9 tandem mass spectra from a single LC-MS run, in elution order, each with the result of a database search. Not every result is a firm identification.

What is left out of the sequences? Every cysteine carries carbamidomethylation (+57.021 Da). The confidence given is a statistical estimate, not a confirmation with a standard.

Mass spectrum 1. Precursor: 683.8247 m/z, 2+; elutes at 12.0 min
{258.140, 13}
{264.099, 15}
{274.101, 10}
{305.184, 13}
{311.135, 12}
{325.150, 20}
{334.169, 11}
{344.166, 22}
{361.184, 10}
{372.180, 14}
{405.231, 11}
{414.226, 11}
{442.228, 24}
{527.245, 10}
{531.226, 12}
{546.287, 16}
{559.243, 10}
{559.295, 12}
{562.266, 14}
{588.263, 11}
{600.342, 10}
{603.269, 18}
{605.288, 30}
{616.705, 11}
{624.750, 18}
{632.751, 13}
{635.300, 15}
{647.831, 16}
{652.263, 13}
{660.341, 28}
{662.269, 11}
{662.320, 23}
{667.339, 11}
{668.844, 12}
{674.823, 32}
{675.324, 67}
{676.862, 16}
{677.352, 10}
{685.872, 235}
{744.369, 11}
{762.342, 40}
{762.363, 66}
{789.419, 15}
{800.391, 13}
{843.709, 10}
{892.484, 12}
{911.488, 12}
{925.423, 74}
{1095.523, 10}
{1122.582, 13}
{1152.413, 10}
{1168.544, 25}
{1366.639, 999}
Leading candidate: PTGSVYSEEELR
Assignment confidence: confident
Explained intensity: 63%; Bond coverage: 6 of 11; Termini: one end was not made by the enzyme
Assigned peaks:
m/z 325.150: b4-H2O
m/z 442.228: b5
m/z 546.287: y4
m/z 605.288: b6
m/z 635.300: y11^2+
m/z 674.823: prec-H2O^2+
m/z 675.324: y5
m/z 762.363: y6
m/z 925.423: y7
m/z 1168.544: y10
m/z 1366.639: prec

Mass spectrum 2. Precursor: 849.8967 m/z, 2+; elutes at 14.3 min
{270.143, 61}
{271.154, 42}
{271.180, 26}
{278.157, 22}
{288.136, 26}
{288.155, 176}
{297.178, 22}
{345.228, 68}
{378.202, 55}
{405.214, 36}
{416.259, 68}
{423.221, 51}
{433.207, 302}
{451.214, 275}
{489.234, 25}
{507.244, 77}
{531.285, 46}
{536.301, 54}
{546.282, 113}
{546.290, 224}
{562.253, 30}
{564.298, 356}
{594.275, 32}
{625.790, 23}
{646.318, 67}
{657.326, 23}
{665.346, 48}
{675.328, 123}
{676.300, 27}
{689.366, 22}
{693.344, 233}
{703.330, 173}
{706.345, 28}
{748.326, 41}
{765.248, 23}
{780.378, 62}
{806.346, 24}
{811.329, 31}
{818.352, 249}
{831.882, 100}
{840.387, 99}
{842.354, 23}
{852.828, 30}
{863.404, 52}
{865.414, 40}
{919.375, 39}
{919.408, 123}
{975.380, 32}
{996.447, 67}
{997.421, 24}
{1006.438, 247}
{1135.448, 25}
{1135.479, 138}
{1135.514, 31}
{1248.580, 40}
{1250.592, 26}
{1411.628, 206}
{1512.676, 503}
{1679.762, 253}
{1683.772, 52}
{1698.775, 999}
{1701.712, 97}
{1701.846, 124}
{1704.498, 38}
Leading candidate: SVTYLESTDGDDAGIR
Assignment confidence: confident
Explained intensity: 76%; Bond coverage: 12 of 15; Termini: one end was not made by the enzyme
Assigned peaks:
m/z 270.143: b3-H2O
m/z 271.180: y2-NH3
m/z 288.155: b3
m/z 345.228: y3
m/z 378.202: internal-TYL
m/z 416.259: y4
m/z 423.221: a4
m/z 433.207: b4-H2O
m/z 451.214: b4
m/z 507.244: internal-TYLE
m/z 531.285: y5
m/z 546.290: b5-H2O
m/z 564.298: b5
m/z 646.318: y6
m/z 665.346: a6
m/z 675.328: b6-H2O
m/z 693.344: b6
m/z 703.330: y7
m/z 748.326: y14-NH3^2+
m/z 780.378: b7
m/z 818.352: y8
m/z 863.404: b8-H2O
m/z 919.408: y9
m/z 996.447: b9
m/z 1006.438: y10
m/z 1135.479: y11
m/z 1248.580: y12
m/z 1411.628: y13
m/z 1512.676: y14
m/z 1698.775: prec

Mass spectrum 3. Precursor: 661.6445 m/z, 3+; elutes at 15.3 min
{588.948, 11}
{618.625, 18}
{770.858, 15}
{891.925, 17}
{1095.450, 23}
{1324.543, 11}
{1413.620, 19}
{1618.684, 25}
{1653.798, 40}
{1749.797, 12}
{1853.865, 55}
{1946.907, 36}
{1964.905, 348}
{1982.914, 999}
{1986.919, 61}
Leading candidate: EAELKEEEVQLNADLSK + a calcium ion in place of two protons (+37.947 Da) (site open)
Assignment confidence: possible
Assigned peaks:
m/z 770.858: y13^2+
m/z 891.925: y15^2+
m/z 1095.450: b9
m/z 1618.684: b14-H2O
m/z 1653.798: y14
m/z 1749.797: b15
m/z 1853.865: y16
m/z 1982.914: prec

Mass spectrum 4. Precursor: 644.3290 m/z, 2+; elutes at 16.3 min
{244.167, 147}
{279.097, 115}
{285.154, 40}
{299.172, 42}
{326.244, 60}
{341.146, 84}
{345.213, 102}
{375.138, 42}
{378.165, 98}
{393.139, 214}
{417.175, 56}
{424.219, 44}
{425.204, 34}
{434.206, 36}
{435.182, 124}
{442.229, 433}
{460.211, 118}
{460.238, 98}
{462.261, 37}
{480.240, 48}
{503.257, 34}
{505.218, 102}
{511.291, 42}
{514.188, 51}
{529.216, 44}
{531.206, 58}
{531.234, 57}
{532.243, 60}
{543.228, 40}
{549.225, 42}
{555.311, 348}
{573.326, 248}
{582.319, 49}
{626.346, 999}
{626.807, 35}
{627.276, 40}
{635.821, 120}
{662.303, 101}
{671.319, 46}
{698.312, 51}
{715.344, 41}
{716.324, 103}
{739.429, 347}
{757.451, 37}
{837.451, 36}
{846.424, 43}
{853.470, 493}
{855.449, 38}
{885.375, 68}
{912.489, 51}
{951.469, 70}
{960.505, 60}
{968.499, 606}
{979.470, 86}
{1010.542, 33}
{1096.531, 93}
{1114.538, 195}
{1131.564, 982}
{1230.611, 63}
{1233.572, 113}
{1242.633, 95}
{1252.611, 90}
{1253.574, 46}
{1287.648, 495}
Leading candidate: GVYDNLALD(-h2o)TPK
Assignment confidence: likely
Runners-up: GVYDNLALDT(-h2o)PK (unlikely)
The peaks do not settle the modification site.
Assigned peaks (best match):
m/z 244.167: y2
m/z 279.097: internal-YD
m/z 299.172: internal-NLA
m/z 345.213: y3
m/z 378.165: internal-VYD
m/z 393.139: internal-YDN
m/z 417.175: b4-H2O
m/z 424.219: y4-H2O
m/z 425.204: y4-NH3
m/z 435.182: b4
m/z 442.229: y4
m/z 531.206: b5-H2O
m/z 549.225: b5
m/z 555.311: y5
m/z 626.346: y6
m/z 635.821: prec-NH3^2+
m/z 662.303: b6
m/z 715.344: b7-H2O
m/z 716.324: b7-NH3
m/z 739.429: y7
m/z 846.424: b8
m/z 853.470: y8
m/z 951.469: y9-NH3
m/z 968.499: y9
m/z 1114.538: y10-NH3
m/z 1131.564: y10
m/z 1230.611: y11
m/z 1287.648: prec

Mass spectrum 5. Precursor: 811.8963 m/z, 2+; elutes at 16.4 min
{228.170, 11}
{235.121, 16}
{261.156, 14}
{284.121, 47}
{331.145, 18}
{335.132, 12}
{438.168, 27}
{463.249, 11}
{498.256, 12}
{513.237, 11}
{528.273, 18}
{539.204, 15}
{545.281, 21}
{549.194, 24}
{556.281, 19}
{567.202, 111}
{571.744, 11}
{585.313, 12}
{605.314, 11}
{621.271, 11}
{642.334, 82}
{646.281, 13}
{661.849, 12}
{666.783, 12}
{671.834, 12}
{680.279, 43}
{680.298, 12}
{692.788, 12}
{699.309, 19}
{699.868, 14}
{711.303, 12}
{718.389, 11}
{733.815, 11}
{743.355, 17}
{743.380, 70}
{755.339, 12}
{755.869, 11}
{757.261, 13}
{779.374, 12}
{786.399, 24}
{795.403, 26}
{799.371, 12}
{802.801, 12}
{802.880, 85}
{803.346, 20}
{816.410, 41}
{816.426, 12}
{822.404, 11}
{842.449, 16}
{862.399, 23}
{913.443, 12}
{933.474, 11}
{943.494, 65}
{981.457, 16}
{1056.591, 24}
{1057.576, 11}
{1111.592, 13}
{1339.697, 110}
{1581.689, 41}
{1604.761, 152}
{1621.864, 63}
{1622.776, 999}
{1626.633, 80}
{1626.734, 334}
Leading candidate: EN(-nh3)GPGEITVTPHFGGK
Assignment confidence: likely
Assigned peaks:
m/z 261.156: y3
m/z 284.121: internal-PGE
m/z 438.168: b5
m/z 463.249: y9-H2O^2+
m/z 498.256: internal-PGEIT
m/z 545.281: y5
m/z 549.194: b6-H2O
m/z 567.202: b6
m/z 642.334: y6
m/z 661.849: y13-NH3^2+
m/z 680.279: b7
m/z 743.380: y7
m/z 802.880: prec-H2O^2+
m/z 842.449: y8
m/z 862.399: b9-H2O
m/z 943.494: y9
m/z 981.457: b10
m/z 1056.591: y10
m/z 1339.697: y13
m/z 1622.776: prec

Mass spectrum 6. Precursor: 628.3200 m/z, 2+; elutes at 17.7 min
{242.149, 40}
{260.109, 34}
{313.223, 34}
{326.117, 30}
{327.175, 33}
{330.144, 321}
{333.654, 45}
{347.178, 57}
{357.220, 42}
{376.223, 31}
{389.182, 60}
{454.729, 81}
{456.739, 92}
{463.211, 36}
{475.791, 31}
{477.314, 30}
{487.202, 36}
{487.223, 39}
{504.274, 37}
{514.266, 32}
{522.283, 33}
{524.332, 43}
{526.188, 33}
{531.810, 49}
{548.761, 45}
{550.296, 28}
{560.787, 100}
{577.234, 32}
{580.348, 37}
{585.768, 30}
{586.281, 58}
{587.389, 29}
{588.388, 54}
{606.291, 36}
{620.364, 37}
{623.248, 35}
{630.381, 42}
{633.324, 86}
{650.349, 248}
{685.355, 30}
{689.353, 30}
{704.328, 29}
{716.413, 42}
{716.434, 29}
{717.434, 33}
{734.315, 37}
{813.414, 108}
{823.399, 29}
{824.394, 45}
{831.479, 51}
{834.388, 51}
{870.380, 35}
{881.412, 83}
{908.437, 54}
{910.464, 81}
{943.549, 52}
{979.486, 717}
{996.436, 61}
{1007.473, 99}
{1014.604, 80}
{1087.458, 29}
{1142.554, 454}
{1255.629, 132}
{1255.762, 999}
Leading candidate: LYS(-h2o)PYQFEVK
Assignment confidence: probable
Explained intensity: 42%; Bond coverage: 6 of 9
Assigned peaks:
m/z 330.144: internal-YS(-h2o)P
m/z 389.182: internal-PYQ
m/z 504.274: y4-H2O
m/z 606.291: b5
m/z 633.324: y5-NH3
m/z 650.349: y5
m/z 813.414: y6
m/z 881.412: b7
m/z 910.464: y7
m/z 979.486: y8
m/z 1142.554: y9
m/z 1255.629: prec

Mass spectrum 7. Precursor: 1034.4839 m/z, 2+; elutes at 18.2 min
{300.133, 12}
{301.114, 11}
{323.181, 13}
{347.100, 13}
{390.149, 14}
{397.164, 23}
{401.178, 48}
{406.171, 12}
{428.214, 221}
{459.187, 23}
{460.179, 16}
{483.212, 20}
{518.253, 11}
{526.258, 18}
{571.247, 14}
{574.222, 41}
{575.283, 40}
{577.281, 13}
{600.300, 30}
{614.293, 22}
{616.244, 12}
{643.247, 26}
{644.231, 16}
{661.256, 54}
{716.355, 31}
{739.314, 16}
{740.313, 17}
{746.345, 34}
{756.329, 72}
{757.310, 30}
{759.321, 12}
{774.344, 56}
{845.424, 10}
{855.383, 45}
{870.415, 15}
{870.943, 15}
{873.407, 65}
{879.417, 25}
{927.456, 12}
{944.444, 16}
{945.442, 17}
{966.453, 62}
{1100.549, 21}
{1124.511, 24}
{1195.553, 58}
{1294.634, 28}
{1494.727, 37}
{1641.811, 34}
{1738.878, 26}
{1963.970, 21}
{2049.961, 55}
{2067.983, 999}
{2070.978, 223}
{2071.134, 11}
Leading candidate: LCDANSIVASASYTTLTSGH
Assignment confidence: confident
Explained intensity: 28%; Bond coverage: 11 of 19; Termini: one end was not made by the enzyme
Assigned peaks:
m/z 300.133: y3
m/z 301.114: internal-DAN
m/z 347.100: internal-CDA
m/z 401.178: y4
m/z 460.179: b4
m/z 574.222: b5
m/z 643.247: b6-H2O
m/z 644.231: b6-NH3
m/z 661.256: b6
m/z 716.355: y7
m/z 746.345: a7
m/z 756.329: b7-H2O
m/z 757.310: b7-NH3
m/z 774.344: b7
m/z 873.407: b8
m/z 879.417: y8
m/z 944.444: b9
m/z 945.442: b9 13C
m/z 966.453: y9
m/z 1124.511: y11
m/z 1195.553: y12
m/z 1294.634: y13
m/z 1494.727: y15

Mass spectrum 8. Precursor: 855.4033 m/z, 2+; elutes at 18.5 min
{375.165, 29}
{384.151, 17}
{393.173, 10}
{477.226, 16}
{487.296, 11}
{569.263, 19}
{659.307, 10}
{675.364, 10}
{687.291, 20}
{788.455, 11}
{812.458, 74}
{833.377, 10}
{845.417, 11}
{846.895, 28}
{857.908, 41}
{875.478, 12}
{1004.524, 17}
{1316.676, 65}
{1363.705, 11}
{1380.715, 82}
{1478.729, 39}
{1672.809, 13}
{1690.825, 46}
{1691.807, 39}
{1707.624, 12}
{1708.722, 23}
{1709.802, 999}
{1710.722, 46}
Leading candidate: CWPGN(-nh3)DGKPIDQIAR
Assignment confidence: unlikely
Assigned peaks:
m/z 487.296: y4
m/z 812.458: y7
m/z 846.895: prec-NH3^2+
m/z 1363.705: y13
m/z 1709.802: prec

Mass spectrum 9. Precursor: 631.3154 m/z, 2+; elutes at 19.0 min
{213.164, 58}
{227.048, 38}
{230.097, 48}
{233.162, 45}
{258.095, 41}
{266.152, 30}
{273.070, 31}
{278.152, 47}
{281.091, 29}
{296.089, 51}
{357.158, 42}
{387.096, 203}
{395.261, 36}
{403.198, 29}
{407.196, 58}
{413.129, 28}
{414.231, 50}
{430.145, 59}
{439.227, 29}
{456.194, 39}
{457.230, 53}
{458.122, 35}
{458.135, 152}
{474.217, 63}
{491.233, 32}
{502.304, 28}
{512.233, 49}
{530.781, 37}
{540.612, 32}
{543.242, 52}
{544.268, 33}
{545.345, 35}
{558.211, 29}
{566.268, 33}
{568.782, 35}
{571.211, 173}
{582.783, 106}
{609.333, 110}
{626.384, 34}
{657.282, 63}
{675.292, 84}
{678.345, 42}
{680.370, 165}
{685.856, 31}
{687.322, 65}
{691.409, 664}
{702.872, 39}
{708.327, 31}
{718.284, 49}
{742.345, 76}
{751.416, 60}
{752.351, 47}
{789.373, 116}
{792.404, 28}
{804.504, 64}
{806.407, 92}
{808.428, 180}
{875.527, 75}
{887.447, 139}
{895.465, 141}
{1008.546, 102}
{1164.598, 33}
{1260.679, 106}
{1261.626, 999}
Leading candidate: (pyro)-ECDAIFIGNLK
Assignment confidence: possible
Assigned peaks:
m/z 387.096: b3
m/z 414.231: y4-NH3
m/z 458.135: b4
m/z 571.211: b5
m/z 691.409: y6
m/z 718.284: b6
m/z 804.504: y7
m/z 875.527: y8
m/z 1261.626: prec

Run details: Taxonomy: Akkermansia muciniphila ATCC BAA-835. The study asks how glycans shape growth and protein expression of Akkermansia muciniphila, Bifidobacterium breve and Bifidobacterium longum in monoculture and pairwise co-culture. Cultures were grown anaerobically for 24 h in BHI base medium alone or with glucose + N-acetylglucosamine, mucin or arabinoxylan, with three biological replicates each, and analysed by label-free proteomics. The sample: strain: ATCC BAA-835; treatment: monoculture; medium: BHI base medium; material: cell pellet; time: 24 h. Digestion was done with trypsin. Instrument | timsTOF Pro.